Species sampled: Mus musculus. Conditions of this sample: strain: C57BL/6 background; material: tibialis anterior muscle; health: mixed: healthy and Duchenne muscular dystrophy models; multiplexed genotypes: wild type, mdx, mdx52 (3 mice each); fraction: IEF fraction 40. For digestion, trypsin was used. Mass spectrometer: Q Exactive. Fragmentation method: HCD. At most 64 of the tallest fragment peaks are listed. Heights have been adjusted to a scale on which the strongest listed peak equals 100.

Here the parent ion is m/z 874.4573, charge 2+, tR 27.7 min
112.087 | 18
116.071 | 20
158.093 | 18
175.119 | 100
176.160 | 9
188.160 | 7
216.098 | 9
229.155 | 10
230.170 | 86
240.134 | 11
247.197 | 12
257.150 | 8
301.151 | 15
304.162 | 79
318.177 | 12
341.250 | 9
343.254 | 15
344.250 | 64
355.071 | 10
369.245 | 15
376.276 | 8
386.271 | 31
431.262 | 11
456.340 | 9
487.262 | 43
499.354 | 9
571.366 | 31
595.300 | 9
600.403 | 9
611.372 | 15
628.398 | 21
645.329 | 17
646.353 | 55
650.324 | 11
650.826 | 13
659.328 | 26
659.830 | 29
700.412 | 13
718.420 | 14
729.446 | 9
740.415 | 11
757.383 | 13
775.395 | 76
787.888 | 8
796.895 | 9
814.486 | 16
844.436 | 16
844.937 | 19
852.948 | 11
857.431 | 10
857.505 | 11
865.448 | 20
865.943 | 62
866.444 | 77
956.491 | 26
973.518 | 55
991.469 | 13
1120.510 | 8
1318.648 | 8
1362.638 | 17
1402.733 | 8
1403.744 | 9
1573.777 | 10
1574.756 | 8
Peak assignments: 112.087 imm(R-NH3), 158.093 y1-NH3, 175.119 y1, 216.098 internal-SQ, 229.155 internal-LE(+14.02)-CO, 230.170 tag ion, 257.150 internal-LE(+14.02), 301.151 y2-NH3, 318.177 y2, 386.271 b1, 431.262 y3, 487.262 b6++, 499.354 b2, 595.300 b8++, 600.403 a3, 611.372 b3-NH3, 628.398 b3, 646.353 y5, 650.324 b9-H2O++, 650.826 b9-H2O++ iso1, 659.328 b9++, 659.830 b9++ iso1, 740.415 b4-NH3, 757.383 y6-H2O, 775.395 y6, 865.448 p-H2O++, 865.943 p-NH3++, 866.444 p-NH3++ iso1, 956.491 b6-NH3, 973.518 b6, 991.469 y8, 1120.510 y9, 1362.638 y11
Sequence: (+229.16)-RLEETDESQLE(+14.02)R, 0.90
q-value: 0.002 | Species: Mus musculus | Order taken from the database: T5-D6